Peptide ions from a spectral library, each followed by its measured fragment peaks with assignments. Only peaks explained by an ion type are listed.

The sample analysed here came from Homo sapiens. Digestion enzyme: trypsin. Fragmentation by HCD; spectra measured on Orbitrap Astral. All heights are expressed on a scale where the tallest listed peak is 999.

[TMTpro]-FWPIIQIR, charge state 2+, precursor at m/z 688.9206
(175.118 364) "y1"
(271.180 218) "y2-NH3"
(305.212 270) "intact tag"
(416.260 188) "y3"
(452.288 395) "b1"
(512.323 187) "y4-NH3"
(638.367 999) "b2"
(722.456 175) "y6-NH3"
(739.482 321) "y6"
(961.577 169) "b5"
Confidence: very likely